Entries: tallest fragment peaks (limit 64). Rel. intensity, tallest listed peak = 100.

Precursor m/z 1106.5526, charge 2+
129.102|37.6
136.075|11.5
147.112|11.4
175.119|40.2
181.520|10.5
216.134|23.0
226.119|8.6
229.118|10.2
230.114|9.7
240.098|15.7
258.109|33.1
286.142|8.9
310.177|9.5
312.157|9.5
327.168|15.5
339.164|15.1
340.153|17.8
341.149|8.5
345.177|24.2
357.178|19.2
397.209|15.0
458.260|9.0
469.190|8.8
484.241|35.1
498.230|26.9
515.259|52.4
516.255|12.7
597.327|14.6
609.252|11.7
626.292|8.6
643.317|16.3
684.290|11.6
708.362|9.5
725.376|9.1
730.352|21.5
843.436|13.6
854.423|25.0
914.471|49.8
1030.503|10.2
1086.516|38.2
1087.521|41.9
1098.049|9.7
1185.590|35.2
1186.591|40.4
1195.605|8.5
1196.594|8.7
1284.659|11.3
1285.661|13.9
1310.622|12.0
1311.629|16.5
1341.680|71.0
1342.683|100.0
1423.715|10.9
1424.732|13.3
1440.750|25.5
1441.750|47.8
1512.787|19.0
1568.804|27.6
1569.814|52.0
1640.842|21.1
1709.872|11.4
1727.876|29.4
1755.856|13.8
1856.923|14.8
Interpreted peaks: y1+ +R 175.119 | y4+ +PQD 515.259 | y6+ +GA 643.317 | y7+ +S 730.352 | y8+ +L 843.436 | y9+ +A 914.471 | y11+ +GD 1086.516 | y12+ +V 1185.590 | y13+ +V 1284.659 | y14+ +G 1341.680 | y15+ +V 1440.750 | y17+ +GA 1568.804 | b2+ +QE 258.109 | b3+ +V 357.178 | y4-NH3+ 498.230 | y6-NH3+ 626.292 | y15-NH3+ 1423.715 | b2-H2O+ 240.098 | b3-H2O+ 339.164 | b3-NH3+ 340.153 | b4-NH3+ 469.190 | b7-NH3+ 684.290 | a2+ 230.114 | internal PQ 226.119 | internal EV 229.118 | internal PQD 341.149 | y11+ 13C 1087.521 | y12+ 13C 1186.591 | y13+ 13C 1285.661 | y14+ 13C 1342.683 | y17+ 13C 1569.814
Assignment: QEVESAGAVGVVGDALSGAPQDR
Estimated probability: 90%
Elemental formula: C91H150N28O36
Calculated mass: 2211.0768 Da
Intensity explained: 61%
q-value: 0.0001
Taxon: Toxoplasma gondii
Precursor neutral mass: 2211.091 Da
Stretches of unproven order: Q1-E2, E4-A6, G7-A8, G13-D14, G18-A19, P20-D22

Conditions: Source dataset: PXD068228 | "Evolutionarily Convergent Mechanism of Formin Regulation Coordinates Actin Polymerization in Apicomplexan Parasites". The sample was prepared from Toxoplasma gondii ME49. Sample conditions: strain: ME49; extract: in-gel tryptic digest. Protease: trypsin. Data acquired on Orbitrap Eclipse.